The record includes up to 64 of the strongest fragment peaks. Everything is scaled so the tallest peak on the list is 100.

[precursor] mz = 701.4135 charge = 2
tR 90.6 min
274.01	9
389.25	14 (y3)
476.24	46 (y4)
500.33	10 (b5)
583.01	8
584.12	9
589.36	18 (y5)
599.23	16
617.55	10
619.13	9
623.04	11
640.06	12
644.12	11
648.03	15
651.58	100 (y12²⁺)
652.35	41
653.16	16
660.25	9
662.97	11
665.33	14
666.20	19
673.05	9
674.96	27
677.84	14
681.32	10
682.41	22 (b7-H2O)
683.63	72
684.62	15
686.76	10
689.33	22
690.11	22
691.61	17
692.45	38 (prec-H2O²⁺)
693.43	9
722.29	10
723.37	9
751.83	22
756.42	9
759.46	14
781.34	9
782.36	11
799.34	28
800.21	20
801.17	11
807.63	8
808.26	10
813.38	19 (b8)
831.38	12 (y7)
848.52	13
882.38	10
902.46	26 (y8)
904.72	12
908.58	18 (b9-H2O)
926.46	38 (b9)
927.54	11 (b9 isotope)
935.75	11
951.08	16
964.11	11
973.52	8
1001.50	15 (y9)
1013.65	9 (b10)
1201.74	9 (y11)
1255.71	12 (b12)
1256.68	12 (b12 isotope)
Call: VTSLVAELLSELK
ID confidence: very strong
Precursor mass error: -0.1 ppm
Bonds covered: 9 of 12
Observed mass: 1400.812 Da

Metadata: Enzymatic digestion was performed using trypsin. Frag. method: CID. Fragment tolerance: 0.5 m/z.